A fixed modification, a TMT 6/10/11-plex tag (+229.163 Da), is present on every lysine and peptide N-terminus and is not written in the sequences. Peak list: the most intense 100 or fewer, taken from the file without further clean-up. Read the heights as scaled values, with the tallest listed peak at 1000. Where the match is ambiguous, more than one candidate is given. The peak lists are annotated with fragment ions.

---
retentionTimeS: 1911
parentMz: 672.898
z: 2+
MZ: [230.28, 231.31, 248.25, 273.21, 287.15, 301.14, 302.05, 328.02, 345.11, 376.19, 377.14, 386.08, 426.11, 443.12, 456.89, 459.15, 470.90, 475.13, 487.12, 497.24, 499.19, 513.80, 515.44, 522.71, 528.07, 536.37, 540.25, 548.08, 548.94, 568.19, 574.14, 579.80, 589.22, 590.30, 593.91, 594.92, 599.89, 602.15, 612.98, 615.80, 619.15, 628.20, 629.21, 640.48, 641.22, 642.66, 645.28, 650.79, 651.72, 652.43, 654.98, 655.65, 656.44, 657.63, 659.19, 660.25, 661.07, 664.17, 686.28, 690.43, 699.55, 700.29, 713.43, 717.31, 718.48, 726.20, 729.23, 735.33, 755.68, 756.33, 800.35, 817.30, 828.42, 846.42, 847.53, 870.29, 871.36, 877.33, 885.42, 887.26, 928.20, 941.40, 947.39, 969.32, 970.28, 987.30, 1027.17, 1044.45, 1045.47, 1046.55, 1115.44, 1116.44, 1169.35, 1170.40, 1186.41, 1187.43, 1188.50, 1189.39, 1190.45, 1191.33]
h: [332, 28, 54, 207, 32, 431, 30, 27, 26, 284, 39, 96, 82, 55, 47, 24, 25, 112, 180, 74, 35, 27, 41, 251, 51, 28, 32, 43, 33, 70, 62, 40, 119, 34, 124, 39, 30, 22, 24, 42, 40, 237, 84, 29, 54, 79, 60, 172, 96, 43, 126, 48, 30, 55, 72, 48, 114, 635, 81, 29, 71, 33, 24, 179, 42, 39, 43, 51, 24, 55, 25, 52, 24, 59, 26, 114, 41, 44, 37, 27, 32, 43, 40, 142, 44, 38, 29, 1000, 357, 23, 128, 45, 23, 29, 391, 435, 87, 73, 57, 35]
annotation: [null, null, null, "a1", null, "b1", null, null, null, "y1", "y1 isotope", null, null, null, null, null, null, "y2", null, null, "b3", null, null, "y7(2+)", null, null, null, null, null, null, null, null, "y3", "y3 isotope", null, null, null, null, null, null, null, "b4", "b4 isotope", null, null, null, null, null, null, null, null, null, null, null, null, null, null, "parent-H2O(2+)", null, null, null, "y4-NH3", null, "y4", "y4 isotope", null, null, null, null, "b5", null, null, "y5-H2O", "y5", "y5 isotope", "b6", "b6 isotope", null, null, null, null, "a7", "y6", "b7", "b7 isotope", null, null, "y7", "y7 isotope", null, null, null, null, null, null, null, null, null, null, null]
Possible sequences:
- APTEQNVK (99%)
Mods: only the fixed ones | Molecular formula: C53[13C]8H103N13[15N]2O18 | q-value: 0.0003 | Protein: Selenocysteine insertion sequence-binding protein 2-like (SECISBP2L, Q93073) | Protein's organism: Homo sapiens

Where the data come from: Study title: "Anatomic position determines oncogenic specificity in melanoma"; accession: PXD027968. Taxonomy: Homo sapiens. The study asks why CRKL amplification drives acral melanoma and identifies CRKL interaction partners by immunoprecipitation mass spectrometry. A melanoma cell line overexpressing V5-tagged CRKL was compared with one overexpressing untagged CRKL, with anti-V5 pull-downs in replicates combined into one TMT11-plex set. Digested with trypsin. Acquisition details: instrument Orbitrap Fusion Lumos, fragmentation CID. Fragment m/z values are accurate only to about 0.5.